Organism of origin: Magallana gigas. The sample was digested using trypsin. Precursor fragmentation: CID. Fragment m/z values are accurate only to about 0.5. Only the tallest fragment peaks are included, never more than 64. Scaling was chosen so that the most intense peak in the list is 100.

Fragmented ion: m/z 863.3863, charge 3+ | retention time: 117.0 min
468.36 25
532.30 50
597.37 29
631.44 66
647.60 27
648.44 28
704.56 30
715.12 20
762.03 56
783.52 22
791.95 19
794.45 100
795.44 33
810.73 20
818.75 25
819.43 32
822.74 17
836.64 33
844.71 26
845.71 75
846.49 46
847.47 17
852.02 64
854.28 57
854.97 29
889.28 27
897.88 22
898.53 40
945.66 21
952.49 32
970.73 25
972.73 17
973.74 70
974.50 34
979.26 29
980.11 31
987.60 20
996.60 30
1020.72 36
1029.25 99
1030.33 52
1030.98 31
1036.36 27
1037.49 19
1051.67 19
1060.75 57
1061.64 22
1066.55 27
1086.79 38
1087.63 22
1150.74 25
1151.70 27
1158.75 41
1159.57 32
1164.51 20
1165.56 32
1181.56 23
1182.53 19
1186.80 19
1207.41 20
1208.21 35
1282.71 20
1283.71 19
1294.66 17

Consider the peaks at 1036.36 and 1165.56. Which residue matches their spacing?
The gap is 129.20, which matches glutamate (E), residue mass 129.04.

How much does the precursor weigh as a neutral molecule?
2587.137 Da, from (m/z − 1.00728) × 3.

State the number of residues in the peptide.
Peptide length = 22 residues.

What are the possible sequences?
  AAENEDKMFEELDNSAYVDEIR, very strong

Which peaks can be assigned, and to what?
532.30 = y4, 631.44 = y5, 704.56 = b12²⁺, 762.03 = b13²⁺, 794.45 = y6, 795.44 = y6 13C, 818.75 = b14²⁺, 897.88 = b16²⁺, 952.49 = y8, 980.11 = y16²⁺, 1029.25 = b18²⁺, 1036.36 = b9, 1066.55 = y9, 1086.79 = b19²⁺, 1164.51 = y10-NH3, 1165.56 = b10, 1181.56 = y10, 1182.53 = y10 13C, 1207.41 = b21²⁺, 1294.66 = y11 or b11

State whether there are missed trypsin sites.
1, located after K7.

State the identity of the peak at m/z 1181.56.
m/z: 1181.56 | Ion: y10 | Description: the last 10 residues (DNSAYVDEIR), charge 1+

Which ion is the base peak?
m/z 794.45 is labelled y6, which refers to the last 6 residues (YVDEIR), charge 1+.